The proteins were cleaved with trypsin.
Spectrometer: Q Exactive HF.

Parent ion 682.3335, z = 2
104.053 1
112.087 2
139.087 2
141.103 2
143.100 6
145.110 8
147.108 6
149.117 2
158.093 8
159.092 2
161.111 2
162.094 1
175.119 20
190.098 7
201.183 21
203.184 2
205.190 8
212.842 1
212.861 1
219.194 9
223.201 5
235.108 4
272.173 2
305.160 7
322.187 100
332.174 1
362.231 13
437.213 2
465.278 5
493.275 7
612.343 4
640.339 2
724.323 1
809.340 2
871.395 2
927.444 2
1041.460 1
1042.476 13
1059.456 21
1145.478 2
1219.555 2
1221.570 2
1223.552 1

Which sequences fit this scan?
[iTRAQ8plex]-GMFSAEDFR
Confidence in the match: firm
Close rivals: nothing close

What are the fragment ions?
104.053,imm M
112.087,imm R-17
158.093,y1-17
175.119,y1
235.108,internal FS
305.160,y2-17
322.187,y2
362.231,b1
437.213,y3
465.278,a2
493.275,b2
612.343,a3
640.339,b3
724.323,y6
871.395,y7
927.444,b6
1042.476,b7

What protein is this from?
V-ATPase 14 kDa subunit (A0A3Q1GVQ2), residues 91 to 99.

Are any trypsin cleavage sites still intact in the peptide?
Missed sites: 0.